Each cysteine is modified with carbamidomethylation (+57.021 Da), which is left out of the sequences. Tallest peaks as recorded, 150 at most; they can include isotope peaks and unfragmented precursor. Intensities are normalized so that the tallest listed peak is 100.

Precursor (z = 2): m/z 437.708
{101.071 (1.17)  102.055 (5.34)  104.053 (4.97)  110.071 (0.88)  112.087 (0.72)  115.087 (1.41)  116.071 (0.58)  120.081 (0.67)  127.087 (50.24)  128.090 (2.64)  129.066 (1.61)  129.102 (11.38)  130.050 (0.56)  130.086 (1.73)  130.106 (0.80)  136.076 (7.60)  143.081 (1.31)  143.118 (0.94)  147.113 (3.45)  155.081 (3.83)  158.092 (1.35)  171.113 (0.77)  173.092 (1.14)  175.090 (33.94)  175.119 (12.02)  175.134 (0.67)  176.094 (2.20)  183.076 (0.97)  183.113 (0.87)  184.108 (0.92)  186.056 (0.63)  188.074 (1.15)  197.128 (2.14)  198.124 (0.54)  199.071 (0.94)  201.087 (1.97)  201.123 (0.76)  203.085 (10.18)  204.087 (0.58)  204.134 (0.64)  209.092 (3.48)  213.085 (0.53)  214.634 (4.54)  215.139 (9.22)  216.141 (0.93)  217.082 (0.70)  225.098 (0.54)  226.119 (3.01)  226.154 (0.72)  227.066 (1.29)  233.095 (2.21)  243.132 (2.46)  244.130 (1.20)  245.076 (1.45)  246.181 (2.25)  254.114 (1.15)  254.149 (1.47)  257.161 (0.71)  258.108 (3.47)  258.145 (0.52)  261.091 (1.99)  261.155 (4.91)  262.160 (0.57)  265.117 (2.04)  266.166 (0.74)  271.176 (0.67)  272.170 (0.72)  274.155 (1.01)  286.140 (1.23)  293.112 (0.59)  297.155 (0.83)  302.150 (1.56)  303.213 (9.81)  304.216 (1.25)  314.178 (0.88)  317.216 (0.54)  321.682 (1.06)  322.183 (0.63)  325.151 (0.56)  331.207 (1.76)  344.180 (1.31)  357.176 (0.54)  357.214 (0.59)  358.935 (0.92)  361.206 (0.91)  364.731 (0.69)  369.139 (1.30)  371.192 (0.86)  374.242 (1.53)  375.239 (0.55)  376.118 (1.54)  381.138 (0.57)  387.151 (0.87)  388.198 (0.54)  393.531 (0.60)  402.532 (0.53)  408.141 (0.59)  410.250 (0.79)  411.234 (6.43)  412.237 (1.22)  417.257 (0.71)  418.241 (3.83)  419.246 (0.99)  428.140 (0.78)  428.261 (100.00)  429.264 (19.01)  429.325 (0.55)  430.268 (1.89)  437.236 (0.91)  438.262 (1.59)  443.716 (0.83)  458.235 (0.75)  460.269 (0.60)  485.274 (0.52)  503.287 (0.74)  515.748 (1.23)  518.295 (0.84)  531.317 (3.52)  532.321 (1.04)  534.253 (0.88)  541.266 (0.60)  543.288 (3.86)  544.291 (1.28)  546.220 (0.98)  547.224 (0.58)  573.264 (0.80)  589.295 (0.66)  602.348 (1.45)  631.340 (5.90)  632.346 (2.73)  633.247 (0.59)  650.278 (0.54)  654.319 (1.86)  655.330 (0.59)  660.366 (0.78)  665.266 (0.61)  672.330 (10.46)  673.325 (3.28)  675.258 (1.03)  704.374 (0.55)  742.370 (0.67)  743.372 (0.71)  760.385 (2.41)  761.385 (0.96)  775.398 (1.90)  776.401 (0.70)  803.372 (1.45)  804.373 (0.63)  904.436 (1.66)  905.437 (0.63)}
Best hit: AMEDPGVR, very high, 99%
Modifications: none; Chemical formula: C35H59N11O13S; Intensity explained: 63%; Backbone bonds with an ion: 6 of 7; Protein: Stalled ribosome sensor GCN1 (GCN1, Q92616); Protein positions: 2394-2401; Taxon: Homo sapiens
Ion assignments: 175.119: y1, 331.207: y3, 428.261: y4, 214.634: y4++, 543.288: y5, 672.330: y6, 803.372: y7, 203.085: b2, 158.092: y1-NH3, 257.161: y2-NH3, 314.178: y3-NH3, 410.250: y4-H2O, 411.234: y4-NH3, 654.319: y6-H2O, 175.090: a2, 127.087: int PG-CO, 155.081: int PG, 213.085: int DP, 217.082: int ED-CO, 227.066: int ED-H2O, 233.095: int ME-CO, 245.076: int ED, 254.149: int PGV, 261.091: int ME, 376.118: int MED, 102.055: immonium E, 104.053: immonium M, 112.087: immonium R-NH3, 128.090: int PG-CO isotope, 176.094: a2 isotope, 204.087: b2 isotope, 412.237: y4-NH3 isotope, 429.264: y4 isotope, 430.268: y4 2nd isotope, 544.291: y5 isotope, 804.373: y7 isotope

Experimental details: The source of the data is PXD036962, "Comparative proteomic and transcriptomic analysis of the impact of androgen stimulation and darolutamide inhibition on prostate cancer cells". This sample is of Homo sapiens origin. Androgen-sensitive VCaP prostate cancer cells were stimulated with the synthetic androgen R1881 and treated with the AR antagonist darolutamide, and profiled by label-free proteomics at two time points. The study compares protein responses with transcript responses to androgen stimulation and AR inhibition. The sample: strain: VCaP; material: prostate cancer cell line. The sample was digested using trypsin. The measurements used Q Exactive Plus as the mass spectrometer and HCD for fragmentation.